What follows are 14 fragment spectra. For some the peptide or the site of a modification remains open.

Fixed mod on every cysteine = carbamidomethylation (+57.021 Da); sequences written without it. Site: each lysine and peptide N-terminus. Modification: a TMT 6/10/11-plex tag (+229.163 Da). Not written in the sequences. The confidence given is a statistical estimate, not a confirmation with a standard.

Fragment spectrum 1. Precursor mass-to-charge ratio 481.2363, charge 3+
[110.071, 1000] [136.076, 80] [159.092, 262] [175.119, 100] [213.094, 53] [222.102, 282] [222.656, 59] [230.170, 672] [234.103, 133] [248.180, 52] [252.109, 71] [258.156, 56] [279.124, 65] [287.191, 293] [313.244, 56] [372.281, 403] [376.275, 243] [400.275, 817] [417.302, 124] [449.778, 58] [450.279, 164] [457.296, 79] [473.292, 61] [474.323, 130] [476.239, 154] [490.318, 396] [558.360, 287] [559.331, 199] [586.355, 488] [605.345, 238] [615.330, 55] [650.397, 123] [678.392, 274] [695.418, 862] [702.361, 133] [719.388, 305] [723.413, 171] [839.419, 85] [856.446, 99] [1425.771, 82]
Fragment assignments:
mz,ion
175.119,y1 +R
222.656,y3++ +RL
559.331,y4 +D
476.239,b2 +MD
136.076,immonium Y
230.170,tag ion
Assignment: MDYEDDRLR
Conf.: 90%
Mass error: +0.0 ppm
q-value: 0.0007
Order not shown by the fragments: M1-D2, Y3-D5, R7-L8

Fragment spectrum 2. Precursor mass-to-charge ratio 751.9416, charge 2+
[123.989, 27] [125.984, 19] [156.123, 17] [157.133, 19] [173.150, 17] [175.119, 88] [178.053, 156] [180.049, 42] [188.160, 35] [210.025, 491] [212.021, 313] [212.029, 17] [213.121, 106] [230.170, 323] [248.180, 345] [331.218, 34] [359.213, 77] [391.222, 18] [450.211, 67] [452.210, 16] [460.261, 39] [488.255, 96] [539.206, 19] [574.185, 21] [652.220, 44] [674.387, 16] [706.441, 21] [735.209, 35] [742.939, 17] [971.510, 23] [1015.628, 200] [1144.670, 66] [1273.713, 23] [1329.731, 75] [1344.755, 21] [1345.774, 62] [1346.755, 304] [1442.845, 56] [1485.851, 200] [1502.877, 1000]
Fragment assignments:
mz,ion
175.119,y1 +R
1015.628,y6
1144.670,y7 +E
359.213,b1 +E
488.255,b2 +E
971.510,b6
331.218,a1
460.261,a2
742.939,prec-H2O++
1502.877,prec
230.170,tag ion
Assignment: EEPCLLKR
Conf.: 90%
Mass error: -0.4 ppm
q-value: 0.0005
Order not shown by the fragments: P3-L6

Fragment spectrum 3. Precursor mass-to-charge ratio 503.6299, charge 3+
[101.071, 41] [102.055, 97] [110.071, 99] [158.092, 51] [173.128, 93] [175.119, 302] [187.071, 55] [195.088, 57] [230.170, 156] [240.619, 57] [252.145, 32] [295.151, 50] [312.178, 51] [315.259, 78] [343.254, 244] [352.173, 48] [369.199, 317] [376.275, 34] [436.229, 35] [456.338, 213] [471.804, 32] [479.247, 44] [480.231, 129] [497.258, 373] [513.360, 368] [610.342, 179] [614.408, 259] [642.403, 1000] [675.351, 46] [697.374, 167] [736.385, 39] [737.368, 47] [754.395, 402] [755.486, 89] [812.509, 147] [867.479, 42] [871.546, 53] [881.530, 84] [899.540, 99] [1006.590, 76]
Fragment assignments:
mz,ion
175.119,y1 +R
312.178,y2 +H
369.199,y3 +G
497.258,y4 +Q
610.342,y5 +L
697.374,y6 +S
754.395,y7 +G
867.479,y8 +L
343.254,b1 +L
456.338,b2 +L
513.360,b3 +G
642.403,b4 +E
755.486,b5 +L
812.509,b6 +G
899.540,b7 +S
158.092,y1-NH3
295.151,y2-NH3
352.173,y3-NH3
479.247,y4-H2O
480.231,y4-NH3
240.619,y4-NH3++
736.385,y7-H2O
737.368,y7-NH3
881.530,b7-H2O
315.259,a1
614.408,a4
871.546,a7
187.071,GE internal
195.088,GH internal
436.229,LQGH internal
101.071,immonium Q
102.055,immonium E
110.071,immonium H
230.170,tag ion
Assignment: LLGELGSLQGHR
Conf.: 99%
Mass error: +0.3 ppm
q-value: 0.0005
Order not shown by the fragments: none

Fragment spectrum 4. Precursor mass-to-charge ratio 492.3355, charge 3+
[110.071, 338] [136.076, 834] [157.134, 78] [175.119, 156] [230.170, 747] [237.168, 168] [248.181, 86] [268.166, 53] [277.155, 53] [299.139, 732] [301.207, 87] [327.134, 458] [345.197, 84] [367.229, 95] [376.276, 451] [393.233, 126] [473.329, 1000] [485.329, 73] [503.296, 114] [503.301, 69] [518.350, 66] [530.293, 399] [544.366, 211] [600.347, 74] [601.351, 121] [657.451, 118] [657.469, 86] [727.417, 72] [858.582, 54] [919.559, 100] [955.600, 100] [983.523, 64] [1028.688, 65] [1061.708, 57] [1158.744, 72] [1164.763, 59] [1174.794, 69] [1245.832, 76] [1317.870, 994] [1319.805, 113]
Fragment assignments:
mz,ion
376.276,y1 +K
1061.708,y6
1174.794,y7 +L
301.207,b1 +A
485.329,b3 +LA
230.170,tag ion
Assignment: ALAVASKK
Conf.: 65%
Runners-up: AKLSVAAK - 10%; AIQSLKK - 10%
More than one peptide fits the precursor and some of the fragments.

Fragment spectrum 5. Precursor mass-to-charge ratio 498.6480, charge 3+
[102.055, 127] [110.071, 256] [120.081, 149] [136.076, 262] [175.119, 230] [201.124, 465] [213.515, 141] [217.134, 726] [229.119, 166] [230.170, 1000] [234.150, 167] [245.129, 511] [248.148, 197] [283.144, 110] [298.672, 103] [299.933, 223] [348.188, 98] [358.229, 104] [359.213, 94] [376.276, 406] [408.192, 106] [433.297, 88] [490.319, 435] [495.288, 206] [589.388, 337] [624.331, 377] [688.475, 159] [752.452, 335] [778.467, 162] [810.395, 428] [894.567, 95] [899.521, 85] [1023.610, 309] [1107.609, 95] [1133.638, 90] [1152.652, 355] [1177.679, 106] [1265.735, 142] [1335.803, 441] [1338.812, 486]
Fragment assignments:
mz,ion
376.276,y1 +K
433.297,y2 +G
778.467,y5 +PTF
359.213,b1 +E
688.475,a2
102.055,immonium E
120.081,immonium F
230.170,tag ion
Assignment: EKPTFGK
Conf.: 90%
Mass error: -0.0 ppm
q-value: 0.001
Order not shown by the fragments: P3-F5

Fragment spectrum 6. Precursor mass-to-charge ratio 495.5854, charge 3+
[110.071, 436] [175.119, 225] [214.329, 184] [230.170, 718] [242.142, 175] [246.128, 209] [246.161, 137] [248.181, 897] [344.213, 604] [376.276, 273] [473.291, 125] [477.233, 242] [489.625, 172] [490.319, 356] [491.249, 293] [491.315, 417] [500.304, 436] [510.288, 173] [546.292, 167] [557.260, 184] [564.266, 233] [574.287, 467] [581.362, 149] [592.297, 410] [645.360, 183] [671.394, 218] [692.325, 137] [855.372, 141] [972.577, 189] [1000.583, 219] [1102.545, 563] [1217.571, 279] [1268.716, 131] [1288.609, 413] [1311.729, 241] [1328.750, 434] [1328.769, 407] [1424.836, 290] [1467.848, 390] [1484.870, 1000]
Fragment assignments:
mz,ion
376.276,y1 +K
490.319,y2 +N
477.233,b2 +SC
564.266,b3 +S
692.325,b4 +Q
473.291,y2-NH3
230.170,tag ion
Assignment: SCSQSSENK
Conf.: 90%
Mass error: +0.1 ppm
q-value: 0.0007
Order not shown by the fragments: S1-C2, S5-E7

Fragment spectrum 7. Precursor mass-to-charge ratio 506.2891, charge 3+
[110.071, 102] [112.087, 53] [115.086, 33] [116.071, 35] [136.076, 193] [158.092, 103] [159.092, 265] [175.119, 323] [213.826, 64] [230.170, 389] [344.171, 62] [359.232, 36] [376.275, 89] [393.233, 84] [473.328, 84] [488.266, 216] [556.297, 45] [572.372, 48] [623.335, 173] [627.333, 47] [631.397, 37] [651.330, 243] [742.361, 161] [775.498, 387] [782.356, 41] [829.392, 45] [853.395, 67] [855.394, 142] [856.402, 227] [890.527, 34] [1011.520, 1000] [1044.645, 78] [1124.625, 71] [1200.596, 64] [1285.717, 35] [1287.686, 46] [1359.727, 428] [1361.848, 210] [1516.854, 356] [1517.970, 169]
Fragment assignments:
mz,ion
175.119,y1 +R
775.498,y5
890.527,y6 +D
1124.625,y8 +YA
393.233,b1 +Y
556.297,b2 +Y
627.333,b3 +A
742.361,b4 +D
829.392,b5 +S
1285.717,b7 +VK
158.092,y1-NH3
572.372,y3-NH3
1516.854,prec
112.087,immonium R-NH3
136.076,immonium Y
230.170,tag ion
Assignment: YYADSVKGR
Conf.: 99%
Mass error: +0.2 ppm
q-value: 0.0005
Order not shown by the fragments: V6-K7

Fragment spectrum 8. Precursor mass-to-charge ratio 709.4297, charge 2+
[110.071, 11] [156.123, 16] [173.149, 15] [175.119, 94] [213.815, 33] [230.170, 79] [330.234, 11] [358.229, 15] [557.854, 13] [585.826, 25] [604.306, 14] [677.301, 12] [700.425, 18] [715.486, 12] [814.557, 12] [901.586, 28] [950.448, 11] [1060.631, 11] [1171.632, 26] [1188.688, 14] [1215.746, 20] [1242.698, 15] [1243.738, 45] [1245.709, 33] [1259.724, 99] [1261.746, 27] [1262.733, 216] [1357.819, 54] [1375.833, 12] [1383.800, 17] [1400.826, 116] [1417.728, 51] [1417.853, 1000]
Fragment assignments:
mz,ion
175.119,y1 +R
604.306,y5
1060.631,y7 +KV
358.229,b1 +Q
715.486,b2 +K
814.557,b3 +V
901.586,b4 +S
557.854,b6++ +VN
1243.738,b7 +E
330.234,a1
1215.746,a7
700.425,prec-H2O++
1417.853,prec
230.170,tag ion
Assignment: QKVSVNER
Conf.: 90%
Mass error: -0.4 ppm
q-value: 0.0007
Order not shown by the fragments: V5-N6

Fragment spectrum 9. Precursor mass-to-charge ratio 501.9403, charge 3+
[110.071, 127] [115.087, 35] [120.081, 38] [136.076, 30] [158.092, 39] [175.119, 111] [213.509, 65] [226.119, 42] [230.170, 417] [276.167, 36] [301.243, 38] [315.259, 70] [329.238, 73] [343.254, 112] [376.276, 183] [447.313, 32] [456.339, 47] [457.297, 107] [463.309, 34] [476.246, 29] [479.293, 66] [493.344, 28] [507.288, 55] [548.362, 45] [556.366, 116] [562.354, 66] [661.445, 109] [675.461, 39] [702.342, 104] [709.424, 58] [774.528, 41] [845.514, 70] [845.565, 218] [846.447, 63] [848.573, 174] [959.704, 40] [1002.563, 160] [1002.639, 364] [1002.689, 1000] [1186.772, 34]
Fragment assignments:
mz,ion
175.119,y1 +R
276.167,y2 +T
476.246,y4 +AE
702.342,y6 +PE
329.238,b1 +V
457.297,b2 +Q
556.366,b3 +V
158.092,y1-NH3
301.243,a1
230.170,tag ion
Assignment: VQVM(ox)VPEAETR
Conf.: 90%
Mass error: +1.7 ppm
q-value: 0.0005
Order not shown by the fragments: M4-V5, P6-E7, A8-E9

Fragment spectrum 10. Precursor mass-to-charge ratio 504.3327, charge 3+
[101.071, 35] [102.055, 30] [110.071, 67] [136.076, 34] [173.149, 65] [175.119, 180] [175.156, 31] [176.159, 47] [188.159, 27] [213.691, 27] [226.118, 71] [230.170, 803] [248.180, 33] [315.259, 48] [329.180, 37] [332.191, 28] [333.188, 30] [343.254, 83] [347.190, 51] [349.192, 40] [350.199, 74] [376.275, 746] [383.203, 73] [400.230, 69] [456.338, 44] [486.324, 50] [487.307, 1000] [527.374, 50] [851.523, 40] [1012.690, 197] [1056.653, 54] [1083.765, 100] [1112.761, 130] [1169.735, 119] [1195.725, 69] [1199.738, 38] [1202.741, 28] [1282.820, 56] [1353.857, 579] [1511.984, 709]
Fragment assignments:
mz,ion
175.119,y1 +R
400.230,y3 +PQ
343.254,b1 +L
456.338,b2 +L
527.374,b3 +A
1012.690,b6 +AGK
383.203,y3-NH3
315.259,a1
101.071,immonium Q
230.170,tag ion
Assignment: LLAAGKVPQR
Conf.: 90%
Mass error: +0.1 ppm
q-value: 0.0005
Order not shown by the fragments: A4-K6, P8-Q9

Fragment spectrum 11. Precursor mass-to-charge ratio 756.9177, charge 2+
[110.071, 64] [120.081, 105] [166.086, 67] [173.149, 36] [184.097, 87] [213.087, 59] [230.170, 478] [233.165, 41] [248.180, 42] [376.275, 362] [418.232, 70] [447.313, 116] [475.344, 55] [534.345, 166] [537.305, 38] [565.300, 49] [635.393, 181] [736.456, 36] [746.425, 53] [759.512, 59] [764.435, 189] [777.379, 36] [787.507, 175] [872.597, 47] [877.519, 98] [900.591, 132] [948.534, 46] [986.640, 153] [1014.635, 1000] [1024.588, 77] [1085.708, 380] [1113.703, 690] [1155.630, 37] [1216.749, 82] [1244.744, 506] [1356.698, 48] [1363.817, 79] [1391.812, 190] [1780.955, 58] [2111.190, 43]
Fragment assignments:
mz,ion
376.275,y1 +K
475.344,y2 +V
736.456,y4 +NF
948.534,y6 +PD
418.232,b2 +GM
565.300,b3 +F
777.379,b5 +PD
537.305,a3
120.081,immonium F
230.170,tag ion
Assignment: GMFPDNFVK
Conf.: 90%
Mass error: -0.2 ppm
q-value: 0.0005
Order not shown by the fragments: G1-M2, P4-D5, N6-F7

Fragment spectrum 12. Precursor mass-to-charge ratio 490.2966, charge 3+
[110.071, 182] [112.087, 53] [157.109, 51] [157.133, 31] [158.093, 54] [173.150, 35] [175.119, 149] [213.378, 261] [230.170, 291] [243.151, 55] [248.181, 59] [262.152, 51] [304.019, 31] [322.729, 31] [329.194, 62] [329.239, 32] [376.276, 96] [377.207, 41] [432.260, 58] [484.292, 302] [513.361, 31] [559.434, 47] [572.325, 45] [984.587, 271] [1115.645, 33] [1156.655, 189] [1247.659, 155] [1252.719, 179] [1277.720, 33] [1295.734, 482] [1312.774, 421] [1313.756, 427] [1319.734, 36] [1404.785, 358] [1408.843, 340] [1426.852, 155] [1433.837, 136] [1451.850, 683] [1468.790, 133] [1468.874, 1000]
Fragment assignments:
mz,ion
175.119,y1 +R
329.194,y3 +GP
243.151,y4++ +R
322.729,b2++ +KG
984.587,b6
157.109,y1-H2O
158.093,y1-NH3
559.434,a1
484.292,prec-H2O+++
1468.874,prec
112.087,immonium R-NH3
230.170,tag ion
Assignment: KGPAGDRGPR
Conf.: 90%
Mass error: +0.3 ppm
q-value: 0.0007
Order not shown by the fragments: K1-G2, P3-D6, G8-P9

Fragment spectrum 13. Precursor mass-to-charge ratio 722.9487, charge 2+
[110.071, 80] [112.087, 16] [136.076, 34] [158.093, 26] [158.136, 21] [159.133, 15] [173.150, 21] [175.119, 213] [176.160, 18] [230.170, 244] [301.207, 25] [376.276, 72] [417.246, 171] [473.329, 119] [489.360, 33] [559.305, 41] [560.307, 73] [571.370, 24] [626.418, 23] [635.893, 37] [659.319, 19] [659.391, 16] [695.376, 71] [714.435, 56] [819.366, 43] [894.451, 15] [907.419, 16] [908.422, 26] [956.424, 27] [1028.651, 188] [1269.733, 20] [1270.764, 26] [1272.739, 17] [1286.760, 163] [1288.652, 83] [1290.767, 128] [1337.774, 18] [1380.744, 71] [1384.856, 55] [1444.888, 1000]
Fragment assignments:
mz,ion
175.119,y1 +R
417.246,y3 +LE
301.207,b1 +A
1028.651,b6
571.370,b7++ +L
635.893,b8++ +E
158.093,y1-NH3
714.435,prec-NH3++
1444.888,prec
112.087,immonium R-NH3
230.170,tag ion
Assignment: AKAALDLER
Conf.: 98%
Mass error: +0.9 ppm
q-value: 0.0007
Order not shown by the fragments: K2-D6

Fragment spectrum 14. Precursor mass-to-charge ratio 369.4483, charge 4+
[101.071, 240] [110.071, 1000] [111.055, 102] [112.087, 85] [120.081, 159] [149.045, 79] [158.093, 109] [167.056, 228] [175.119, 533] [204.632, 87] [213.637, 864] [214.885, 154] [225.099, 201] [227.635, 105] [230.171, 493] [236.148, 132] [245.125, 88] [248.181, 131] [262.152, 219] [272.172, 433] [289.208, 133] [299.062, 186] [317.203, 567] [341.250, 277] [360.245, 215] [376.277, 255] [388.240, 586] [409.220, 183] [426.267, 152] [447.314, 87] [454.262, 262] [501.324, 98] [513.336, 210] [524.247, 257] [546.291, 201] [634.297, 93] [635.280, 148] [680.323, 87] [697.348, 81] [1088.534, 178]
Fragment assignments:
mz,ion
175.119,y1 +R
272.172,y2 +P
546.291,y4 +HH
317.203,b1 +S
388.240,b2 +A
501.324,b3 +I
158.093,y1-NH3
289.208,a1
360.245,a2
101.071,immonium Q
110.071,immonium H
112.087,immonium R-NH3
230.171,tag ion
Assignment: SAIQANDHHPR
Conf.: 99%
Mass error: +0.1 ppm
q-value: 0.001
Order not shown by the fragments: Q4-D7

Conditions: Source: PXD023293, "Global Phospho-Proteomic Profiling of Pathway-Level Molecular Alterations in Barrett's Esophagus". The sample originates from Homo sapiens. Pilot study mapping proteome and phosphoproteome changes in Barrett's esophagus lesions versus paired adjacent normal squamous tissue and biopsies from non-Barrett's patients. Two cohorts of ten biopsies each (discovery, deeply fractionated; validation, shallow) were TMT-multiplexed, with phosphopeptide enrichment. Digestion of the proteins employed trypsin. The data come from Q Exactive HF-X. These are deconvoluted peaks, so an ion of higher charge, the precursor included, can appear at its 1+ m/z.